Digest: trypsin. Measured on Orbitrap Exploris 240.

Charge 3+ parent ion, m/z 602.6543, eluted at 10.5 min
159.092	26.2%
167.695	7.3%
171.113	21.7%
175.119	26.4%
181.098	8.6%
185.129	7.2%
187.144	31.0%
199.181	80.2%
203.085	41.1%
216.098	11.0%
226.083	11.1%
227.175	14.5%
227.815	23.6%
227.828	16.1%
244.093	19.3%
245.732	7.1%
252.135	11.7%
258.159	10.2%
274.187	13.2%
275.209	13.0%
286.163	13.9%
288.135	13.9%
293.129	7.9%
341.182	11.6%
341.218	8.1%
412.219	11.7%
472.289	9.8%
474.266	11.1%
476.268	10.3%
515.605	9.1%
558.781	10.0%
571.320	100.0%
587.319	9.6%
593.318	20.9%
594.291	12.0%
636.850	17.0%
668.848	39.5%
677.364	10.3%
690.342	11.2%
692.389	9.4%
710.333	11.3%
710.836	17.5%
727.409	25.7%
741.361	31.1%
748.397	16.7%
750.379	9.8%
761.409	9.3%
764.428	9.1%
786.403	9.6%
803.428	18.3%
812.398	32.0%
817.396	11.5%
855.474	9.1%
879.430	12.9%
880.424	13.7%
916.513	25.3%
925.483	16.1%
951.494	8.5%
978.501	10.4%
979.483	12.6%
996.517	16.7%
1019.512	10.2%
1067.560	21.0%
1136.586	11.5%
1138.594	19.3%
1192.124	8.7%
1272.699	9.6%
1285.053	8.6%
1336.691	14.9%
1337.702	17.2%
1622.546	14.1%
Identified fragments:
- 199.181: a2
- 227.175: b2
- 275.209: y2
- 341.182: PTAA internal
- 341.218: b3
- 412.219: PTAAA internal
- 594.291: y5
- 636.850: y13-CH4SO++
- 668.848: y13++
- 677.364: y6-CH4SO
- 741.361: y6
- 748.397: y7-CH4SO
- 812.398: y7
- 925.483: y8
- 978.501: y9-H2O
- 979.483: y9-NH3
- 996.517: y9
- 1067.560: y10
- 1138.594: y11
- 1272.699: y13-CH4SO
- 1336.691: y13
- 1337.702: y13 13C
What it could be:
1) IINEPTAAALAFGM[Oxidation]DKK, 0.99
Formula: C80H132N20O25S
Precursor error: +1.0 ppm
Bond coverage: 11 of 16
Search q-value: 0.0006
Residues whose order the peaks leave open: P5-T6, G13-D15